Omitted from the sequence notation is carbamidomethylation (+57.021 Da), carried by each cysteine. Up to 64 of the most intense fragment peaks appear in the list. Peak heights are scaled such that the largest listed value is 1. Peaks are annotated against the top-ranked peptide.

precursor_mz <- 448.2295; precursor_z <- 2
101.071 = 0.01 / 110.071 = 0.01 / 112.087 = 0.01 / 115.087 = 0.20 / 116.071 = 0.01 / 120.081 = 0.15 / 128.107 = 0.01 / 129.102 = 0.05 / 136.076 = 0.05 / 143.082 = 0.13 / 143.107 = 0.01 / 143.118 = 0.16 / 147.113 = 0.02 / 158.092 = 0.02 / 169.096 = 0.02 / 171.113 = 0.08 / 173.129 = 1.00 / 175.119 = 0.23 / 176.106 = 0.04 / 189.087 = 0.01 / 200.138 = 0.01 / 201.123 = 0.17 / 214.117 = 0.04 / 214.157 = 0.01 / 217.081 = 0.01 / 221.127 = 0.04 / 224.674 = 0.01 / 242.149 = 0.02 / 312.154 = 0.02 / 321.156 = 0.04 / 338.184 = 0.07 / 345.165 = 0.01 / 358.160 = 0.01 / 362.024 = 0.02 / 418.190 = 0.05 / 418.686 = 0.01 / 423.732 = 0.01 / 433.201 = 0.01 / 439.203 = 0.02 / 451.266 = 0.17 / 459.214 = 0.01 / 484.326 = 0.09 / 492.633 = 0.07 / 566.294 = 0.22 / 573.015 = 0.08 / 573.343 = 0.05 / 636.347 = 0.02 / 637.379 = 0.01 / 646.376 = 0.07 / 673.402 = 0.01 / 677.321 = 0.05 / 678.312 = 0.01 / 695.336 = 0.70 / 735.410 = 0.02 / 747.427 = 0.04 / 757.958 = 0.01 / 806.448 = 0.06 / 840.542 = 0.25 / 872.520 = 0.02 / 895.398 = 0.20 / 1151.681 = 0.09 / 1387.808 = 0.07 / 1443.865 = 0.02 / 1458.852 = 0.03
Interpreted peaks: 175.119 -> y_1 +R, 338.184 -> y_2 +Y, 451.266 -> y_3 +I, 566.294 -> y_4 +D, 695.336 -> y_5 +E, 201.123 -> b_2 +SL, 158.092 -> y_1-NH3, 321.156 -> y_2-NH3, 677.321 -> y_5-H2O, 678.312 -> y_5-NH3, 312.154 -> b_3-H2O, 173.129 -> a_2, 358.160 -> internal LED, 112.087 -> R-NH3 immonium, 136.076 -> Y immonium
Call: SLEDIYR (secure, 99%)
Modified residues: none; Share of listed intensity explained: 53%; Protein: Mitochondrial protein import protein MAS5 (BJF96_g2164, A0A2J8DVJ7); Residues: 127-133; Organism: Verticillium dahliae; Peptide ends: one end was not made by the enzyme; Order taken from the database: S1-L2

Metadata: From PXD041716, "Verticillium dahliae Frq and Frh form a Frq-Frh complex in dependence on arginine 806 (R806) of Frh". Sampled organism(s): Verticillium dahliae JR2. Recorded for this sample: strain: JR2; material: mycelium; medium: simulated xylem medium; time: 2 days; extract: GFP pull-down eluate. Digestion enzyme: trypsin. The instrument was Q Exactive HF. The software merged each recognised isotope cluster into one peak at charge 1.